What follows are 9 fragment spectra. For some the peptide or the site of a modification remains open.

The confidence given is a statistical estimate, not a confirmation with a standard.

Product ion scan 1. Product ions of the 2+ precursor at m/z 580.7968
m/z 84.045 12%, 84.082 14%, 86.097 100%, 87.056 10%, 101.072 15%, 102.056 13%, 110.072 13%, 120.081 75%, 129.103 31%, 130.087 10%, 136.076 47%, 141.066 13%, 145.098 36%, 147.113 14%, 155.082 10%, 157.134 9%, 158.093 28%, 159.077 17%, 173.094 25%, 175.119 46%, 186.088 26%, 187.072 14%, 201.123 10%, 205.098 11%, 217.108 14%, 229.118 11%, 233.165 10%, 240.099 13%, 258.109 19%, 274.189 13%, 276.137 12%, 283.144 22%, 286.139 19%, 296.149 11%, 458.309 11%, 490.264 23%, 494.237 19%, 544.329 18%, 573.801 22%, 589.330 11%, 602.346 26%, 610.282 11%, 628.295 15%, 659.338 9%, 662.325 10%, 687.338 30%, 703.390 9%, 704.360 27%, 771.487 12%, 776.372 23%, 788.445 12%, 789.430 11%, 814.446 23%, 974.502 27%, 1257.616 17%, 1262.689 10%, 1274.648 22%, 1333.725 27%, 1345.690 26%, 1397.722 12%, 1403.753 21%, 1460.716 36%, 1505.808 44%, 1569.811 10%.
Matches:
  NAGESVGWLAR isolated at M+1 (0.50)
Matched peaks:
imm. E-H2O	84.045
imm. L/I	86.097
a1	87.056
imm. E	102.056
a2	158.093
y1	175.119
b2	186.088
int(AGE-H2O)	240.099
int(AGE)	258.109
y5	602.346
y7	788.445
y9	974.502

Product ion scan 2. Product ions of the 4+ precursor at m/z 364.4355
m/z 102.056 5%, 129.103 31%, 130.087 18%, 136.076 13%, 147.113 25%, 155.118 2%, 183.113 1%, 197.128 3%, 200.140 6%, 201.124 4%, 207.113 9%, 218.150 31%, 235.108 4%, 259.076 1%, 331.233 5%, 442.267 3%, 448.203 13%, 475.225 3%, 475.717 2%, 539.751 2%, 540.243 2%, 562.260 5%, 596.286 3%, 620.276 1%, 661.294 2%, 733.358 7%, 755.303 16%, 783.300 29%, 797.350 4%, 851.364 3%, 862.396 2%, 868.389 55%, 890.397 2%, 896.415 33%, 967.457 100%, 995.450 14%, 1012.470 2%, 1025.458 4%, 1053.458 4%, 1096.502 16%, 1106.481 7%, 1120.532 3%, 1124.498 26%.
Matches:
  AYLDGPQIVELAK with a calcium ion in place of two protons (+37.947 Da); the site is not settled (0.90)
Matched peaks:
imm. E	102.056
y1-H2O	129.103
y1-NH3	130.087
imm. Y	136.076
y1	147.113
y2-H2O	200.140
y2-NH3	201.124
a2	207.113
y2	218.150
b2	235.108
y3	331.233
y4-H2O	442.267
a7	755.303
b7	783.300
a9	967.457
b9	995.450
a10	1096.502
b10-H2O	1106.481
b10	1124.498

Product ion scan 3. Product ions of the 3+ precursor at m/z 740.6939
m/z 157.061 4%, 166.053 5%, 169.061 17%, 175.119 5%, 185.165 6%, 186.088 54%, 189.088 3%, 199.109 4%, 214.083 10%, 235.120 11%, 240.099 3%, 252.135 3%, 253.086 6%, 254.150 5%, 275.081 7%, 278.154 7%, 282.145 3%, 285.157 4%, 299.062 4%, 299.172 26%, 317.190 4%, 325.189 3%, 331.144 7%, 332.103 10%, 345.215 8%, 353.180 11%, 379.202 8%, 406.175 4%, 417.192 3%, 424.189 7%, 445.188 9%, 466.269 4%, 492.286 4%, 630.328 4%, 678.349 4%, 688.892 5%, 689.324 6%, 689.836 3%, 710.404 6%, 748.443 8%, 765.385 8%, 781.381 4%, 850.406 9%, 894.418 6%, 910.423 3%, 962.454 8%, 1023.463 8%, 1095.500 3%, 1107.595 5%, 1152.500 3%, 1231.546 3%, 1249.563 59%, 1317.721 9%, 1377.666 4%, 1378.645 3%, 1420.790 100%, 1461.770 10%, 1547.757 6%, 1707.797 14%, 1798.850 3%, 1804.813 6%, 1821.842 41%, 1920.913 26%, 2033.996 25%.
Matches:
  GQLVNC(+57.02)GLKPEEESGELTMK isolated at M+1 (0.98)
Matched peaks:
b2-NH3	169.061
b2	186.088
int(NC(+57.02))	275.081
y2	278.154
b3-NH3	282.145
b3	299.172
int(C(+57.02)GL)	331.144
int(NC(+57.02)G)	332.103
y3	379.202
int(NC(+57.02)GL)	445.188
y4	492.286
y6	678.349
y7	765.385
y8	894.418
b18-H2O²⁺	962.454
y9	1023.463
y10	1152.500
y11-H2O	1231.546
y11	1249.563
y12	1377.666
y14	1547.757
y15	1707.797
y16-NH3	1804.813
y16	1821.842
y17	1920.913
y18	2033.996

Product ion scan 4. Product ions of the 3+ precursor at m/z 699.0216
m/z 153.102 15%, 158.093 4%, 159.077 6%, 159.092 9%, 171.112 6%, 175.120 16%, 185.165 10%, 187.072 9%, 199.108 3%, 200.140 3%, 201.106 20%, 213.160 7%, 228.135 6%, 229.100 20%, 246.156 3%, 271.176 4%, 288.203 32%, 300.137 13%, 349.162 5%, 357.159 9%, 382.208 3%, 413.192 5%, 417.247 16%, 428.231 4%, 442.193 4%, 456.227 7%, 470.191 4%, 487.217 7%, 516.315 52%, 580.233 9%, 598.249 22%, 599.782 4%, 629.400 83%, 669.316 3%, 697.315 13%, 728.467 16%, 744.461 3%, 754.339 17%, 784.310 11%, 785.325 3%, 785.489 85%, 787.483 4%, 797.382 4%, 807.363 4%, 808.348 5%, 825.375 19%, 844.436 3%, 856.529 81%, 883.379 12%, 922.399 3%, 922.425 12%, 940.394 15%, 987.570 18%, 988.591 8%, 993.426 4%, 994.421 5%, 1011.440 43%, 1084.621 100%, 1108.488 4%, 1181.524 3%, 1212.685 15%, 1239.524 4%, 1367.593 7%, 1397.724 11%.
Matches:
  ADPTD(-18.01)SSQVGAPMAGVLVELR (0.50)
  ADPT(-18.01)DSSQVGAPMAGVLVELR (0.15)
  ADPTDS(-18.01)SQVGAPMAGVLVELR (0.10)
  ADPTDSS(-18.01)QVGAPMAGVLVELR (0.10)
Matched peaks (best match):
y1-NH3	158.093
a2	159.077
int(PT-CO)	171.112
y1	175.120
int(VL-CO)	185.165
b2	187.072
int(PT)	199.108
int(QV-CO)	200.140
int(PM-CO)	201.106
int(VL)	213.160
int(QV)	228.135
int(PM)	229.100
y2-NH3	271.176
y2	288.203
int(APM)	300.137
int(GAPM)	357.159
y3	417.247
int(PMAGV)	456.227
int(PTD(-18.01)SS)	470.191
y4	516.315
int(PTD(-18.01)SSQ)	598.249
y5	629.400
y6	728.467
b8	784.310
y7	785.489
y8	856.529
b9	883.379
b10-H2O	922.399
b10	940.394
y9	987.570
b11-H2O	993.426
b11-NH3	994.421
b11	1011.440
y10	1084.621
b12	1108.488
y12	1212.685
b13	1239.524
b15	1367.593

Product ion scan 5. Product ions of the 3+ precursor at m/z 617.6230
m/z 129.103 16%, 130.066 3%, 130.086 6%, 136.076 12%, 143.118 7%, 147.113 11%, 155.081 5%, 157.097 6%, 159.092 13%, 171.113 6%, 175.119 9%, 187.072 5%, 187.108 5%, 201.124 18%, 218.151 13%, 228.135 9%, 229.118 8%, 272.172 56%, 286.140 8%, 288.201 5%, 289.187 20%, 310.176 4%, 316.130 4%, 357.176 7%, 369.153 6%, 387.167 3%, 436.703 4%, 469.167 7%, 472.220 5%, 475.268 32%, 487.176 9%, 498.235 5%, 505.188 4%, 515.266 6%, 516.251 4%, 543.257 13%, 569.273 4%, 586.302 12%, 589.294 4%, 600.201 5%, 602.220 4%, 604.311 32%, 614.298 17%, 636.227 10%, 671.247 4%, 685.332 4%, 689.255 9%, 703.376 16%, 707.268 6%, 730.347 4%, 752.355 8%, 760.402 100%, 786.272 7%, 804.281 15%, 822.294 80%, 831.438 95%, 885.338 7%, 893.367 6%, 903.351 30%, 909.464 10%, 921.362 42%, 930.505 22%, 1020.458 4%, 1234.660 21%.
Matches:
  SN(+0.98)GSGTMADVVAGVEWAAK (0.95)
Matched peaks:
y1-H2O	129.103
y1-NH3	130.086
int(VA-CO)	143.118
y1	147.113
int(GV)	157.097
imm. W	159.092
int(VA)	171.113
int(AD)	187.072
y2-NH3	201.124
y2	218.151
int(VAG)	228.135
int(VE)	229.118
int(ADV)	286.140
y3	289.187
int(EW)	316.130
int(AGVE)	357.176
int(EWA-H2O)	369.153
int(EWA)	387.167
int(GVEW)	472.220
y4	475.268
b6-H2O	487.176
b6	505.188
y5-H2O	586.302
y5	604.311
b7	636.227
b8-H2O	689.255
y6	703.376
b8	707.268
y7	760.402
b9-H2O	804.281
b9	822.294
y8	831.438
a10	893.367
b10-H2O	903.351
b10	921.362
y9	930.505

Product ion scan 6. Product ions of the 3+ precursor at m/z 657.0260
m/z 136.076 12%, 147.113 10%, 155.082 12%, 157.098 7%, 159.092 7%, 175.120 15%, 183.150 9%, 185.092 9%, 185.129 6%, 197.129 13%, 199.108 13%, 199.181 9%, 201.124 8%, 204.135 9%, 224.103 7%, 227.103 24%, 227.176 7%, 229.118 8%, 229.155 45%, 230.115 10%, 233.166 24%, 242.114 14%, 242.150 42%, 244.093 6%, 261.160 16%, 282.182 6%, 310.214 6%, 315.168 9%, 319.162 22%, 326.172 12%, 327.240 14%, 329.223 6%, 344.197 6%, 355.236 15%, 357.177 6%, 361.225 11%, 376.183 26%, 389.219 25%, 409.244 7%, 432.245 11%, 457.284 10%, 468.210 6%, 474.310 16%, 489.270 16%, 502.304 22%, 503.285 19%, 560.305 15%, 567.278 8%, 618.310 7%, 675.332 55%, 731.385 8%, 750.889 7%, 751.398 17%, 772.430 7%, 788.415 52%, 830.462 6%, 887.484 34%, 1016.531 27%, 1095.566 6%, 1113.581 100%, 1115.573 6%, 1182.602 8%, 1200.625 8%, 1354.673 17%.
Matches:
  AGLIFIGPSPEVIDALGD(+57.02)K (0.55)
  AGLIFIGPSPEVIDALGDK(+57.02) (0.15)
Matched peaks (best match):
y1	147.113
int(GP)	155.082
int(PS-CO)	157.098
int(PS)	185.092
int(AL)	185.129
int(PE-CO)	199.108
int(LI-CO)	199.181
int(EV-CO)	201.124
int(GPS-H2O)	224.103
int(PE)	227.103
int(LI)	227.176
int(EV)	229.118
int(IF-CO)	233.166
int(GPS)	242.114
b3	242.150
int(IF)	261.160
y2	319.162
int(PEV)	326.172
a4	327.240
b4	355.236
int(DALG)	357.177
y3	376.183
a5	474.310
y4	489.270
b5	502.304
y5	560.305
y6	675.332
y7	788.415
y8	887.484
y9	1016.531
y10-H2O	1095.566
y10	1113.581
y11-H2O	1182.602

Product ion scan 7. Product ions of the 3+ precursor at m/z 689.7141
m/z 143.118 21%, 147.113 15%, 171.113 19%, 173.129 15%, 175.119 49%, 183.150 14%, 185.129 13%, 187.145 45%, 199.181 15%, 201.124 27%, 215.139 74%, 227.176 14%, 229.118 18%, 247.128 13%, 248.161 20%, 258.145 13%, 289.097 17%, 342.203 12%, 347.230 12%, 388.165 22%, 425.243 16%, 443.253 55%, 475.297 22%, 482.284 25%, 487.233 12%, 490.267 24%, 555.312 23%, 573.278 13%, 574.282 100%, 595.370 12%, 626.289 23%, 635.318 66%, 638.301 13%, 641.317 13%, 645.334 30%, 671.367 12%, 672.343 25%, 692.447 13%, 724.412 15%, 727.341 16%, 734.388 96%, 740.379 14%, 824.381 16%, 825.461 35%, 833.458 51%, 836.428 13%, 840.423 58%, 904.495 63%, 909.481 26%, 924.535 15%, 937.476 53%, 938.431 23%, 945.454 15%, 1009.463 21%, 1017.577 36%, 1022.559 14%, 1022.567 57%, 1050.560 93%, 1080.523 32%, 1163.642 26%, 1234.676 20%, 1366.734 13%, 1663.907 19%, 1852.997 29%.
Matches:
  LTAERPD(+57.02)PILAVVC(+57.02)GAVTK (0.45)
  LTAE(+57.02)RPDPILAVVC(+57.02)GAVTK (0.30)
Matched peaks (best match):
int(AV-CO)	143.118
y1	147.113
int(AV)	171.113
int(LA)	185.129
a2	187.145
int(IL-CO)	199.181
y4-NH3²⁺	201.124
b2	215.139
int(IL)	227.176
y2	248.161
int(C(+57.02)GA)	289.097
y3	347.230
int(VC(+57.02)GA)	388.165
y6	635.318
y7	734.388
y8	833.458
b7	840.423
y9	904.495
a8	909.481
b8	937.476
y10	1017.577
a9	1022.567
b9	1050.560
b10	1163.642
b11	1234.676
y17	1852.997

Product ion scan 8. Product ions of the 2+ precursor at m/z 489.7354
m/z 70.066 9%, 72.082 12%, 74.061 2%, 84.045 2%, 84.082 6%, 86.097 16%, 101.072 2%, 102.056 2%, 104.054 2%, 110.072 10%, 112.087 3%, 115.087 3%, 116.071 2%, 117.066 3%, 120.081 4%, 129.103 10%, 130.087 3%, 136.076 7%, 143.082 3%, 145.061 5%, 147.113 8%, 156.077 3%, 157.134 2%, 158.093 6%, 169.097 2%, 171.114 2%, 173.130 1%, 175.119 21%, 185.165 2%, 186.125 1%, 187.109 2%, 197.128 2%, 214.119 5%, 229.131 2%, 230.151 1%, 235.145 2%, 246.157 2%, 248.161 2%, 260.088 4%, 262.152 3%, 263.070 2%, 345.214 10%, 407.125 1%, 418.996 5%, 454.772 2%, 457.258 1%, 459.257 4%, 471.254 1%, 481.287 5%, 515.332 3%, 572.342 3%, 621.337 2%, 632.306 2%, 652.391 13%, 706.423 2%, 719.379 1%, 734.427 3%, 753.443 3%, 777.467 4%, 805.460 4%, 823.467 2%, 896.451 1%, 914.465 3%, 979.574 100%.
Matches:
  SGDM(+15.99)LNPTK (0.99)
Matched peaks:
imm. P	70.066
imm. T	74.061
imm. K-NH3	84.082
imm. L/I	86.097
imm. M	104.054
a2	117.066
y1-H2O	129.103
y1-NH3	130.087
b2	145.061
y1	147.113
y2-H2O	230.151
y2	248.161
b3	260.088
y3	345.214
b4	407.125
y4	459.257
y5	572.342
y6	719.379

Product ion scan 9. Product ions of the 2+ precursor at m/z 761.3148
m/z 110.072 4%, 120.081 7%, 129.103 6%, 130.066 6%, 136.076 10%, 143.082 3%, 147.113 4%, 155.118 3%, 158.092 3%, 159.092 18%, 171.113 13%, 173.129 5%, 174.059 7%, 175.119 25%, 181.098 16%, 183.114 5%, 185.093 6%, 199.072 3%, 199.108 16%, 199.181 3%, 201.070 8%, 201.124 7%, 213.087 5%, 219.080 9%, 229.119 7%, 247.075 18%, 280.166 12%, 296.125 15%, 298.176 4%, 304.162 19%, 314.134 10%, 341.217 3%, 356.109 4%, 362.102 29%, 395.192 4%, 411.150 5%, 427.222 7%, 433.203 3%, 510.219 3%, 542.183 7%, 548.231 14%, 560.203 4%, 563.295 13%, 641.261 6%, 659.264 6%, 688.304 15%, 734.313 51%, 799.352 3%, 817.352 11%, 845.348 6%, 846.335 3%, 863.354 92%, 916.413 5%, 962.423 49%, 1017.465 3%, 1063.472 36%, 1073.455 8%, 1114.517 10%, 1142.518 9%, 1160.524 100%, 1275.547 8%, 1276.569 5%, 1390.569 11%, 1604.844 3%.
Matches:
  MDDPTVEWS(+27.99)EER (0.90)
Matched peaks:
y1-NH3	158.092
imm. W	159.092
int(PT-CO)	171.113
int(TV-CO)	173.129
y1	175.119
int(PT-H2O)	181.098
int(TV-H2O)	183.114
int(DP-CO)	185.093
int(PT)	199.108
int(TV)	201.124
int(DP)	213.087
a2	219.080
int(VE)	229.119
b2	247.075
int(PTV-H2O)	280.166
int(DPT-H2O)	296.125
int(PTV)	298.176
y2	304.162
int(DPT)	314.134
b3	362.102
int(PTVE)	427.222
y3	433.203
y4	548.231
b5	560.203
b6-H2O	641.261
y5	734.313
y6-H2O	845.348
y6-NH3	846.335
y6	863.354
y7	962.423
y8	1063.472
y9-H2O	1142.518
y9	1160.524
y10	1275.547
y11	1390.569

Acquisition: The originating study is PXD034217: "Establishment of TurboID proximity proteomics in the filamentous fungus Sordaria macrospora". The sample derives from Sordaria macrospora. The study establishes TurboID-based proximity labeling (BioID) in the filamentous fungus Sordaria macrospora, using the STRIPAK complex interactor SCI1 as bait. Four biological replicates of a deletion strain complemented with SCI1-TurboID and four of a control strain expressing free TurboID were biotin-boosted, and biotinylated proteins were affinity-enriched and quantified label-free. The peptides come from proteins digested with trypsin. Mass spectrometer: Q Exactive HF. Fragment peaks have been charge-reduced to 1+ wherever their charge could be determined.